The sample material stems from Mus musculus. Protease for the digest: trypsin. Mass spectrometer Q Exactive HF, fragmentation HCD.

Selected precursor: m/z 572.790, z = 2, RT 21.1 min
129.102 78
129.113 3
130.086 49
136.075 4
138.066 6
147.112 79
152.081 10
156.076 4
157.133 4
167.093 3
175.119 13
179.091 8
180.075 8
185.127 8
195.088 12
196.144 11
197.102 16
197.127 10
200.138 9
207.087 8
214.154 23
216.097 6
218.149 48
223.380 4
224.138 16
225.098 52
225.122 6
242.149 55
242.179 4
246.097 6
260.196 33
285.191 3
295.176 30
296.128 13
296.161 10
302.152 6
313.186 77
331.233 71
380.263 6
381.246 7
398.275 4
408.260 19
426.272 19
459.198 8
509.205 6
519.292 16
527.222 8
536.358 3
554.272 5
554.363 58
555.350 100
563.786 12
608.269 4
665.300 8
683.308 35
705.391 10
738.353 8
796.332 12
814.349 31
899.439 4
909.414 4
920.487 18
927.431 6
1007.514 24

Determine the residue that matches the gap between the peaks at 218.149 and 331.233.
The spacing of 113.084 matches leucine or isoleucine (L/I), whose residue mass is 113.084.

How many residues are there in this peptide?
Peptide length = 11 residues.

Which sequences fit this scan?
1. HSSQSVGMLAK 0.99

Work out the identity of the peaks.
m/z 129.102: y1-H2O
m/z 130.086: y1-NH3
m/z 147.112: y1
m/z 157.133: internal-LA-CO
m/z 185.127: internal-LA
m/z 197.102: a2
m/z 200.138: y2-H2O
m/z 207.087: b2-H2O
m/z 216.097: internal-SQ
m/z 218.149: y2
m/z 225.098: b2
m/z 302.152: internal-GML
m/z 331.233: y3
m/z 509.205: b5-H2O
m/z 519.292: y5
m/z 527.222: b5
m/z 563.786: precursor-H2O^2+
m/z 665.300: b7-H2O
m/z 683.308: b7
m/z 705.391: y7
m/z 796.332: b8-H2O
m/z 814.349: b8
m/z 899.439: a9
m/z 909.414: b9-H2O
m/z 920.487: y9
m/z 927.431: b9
m/z 1007.514: y10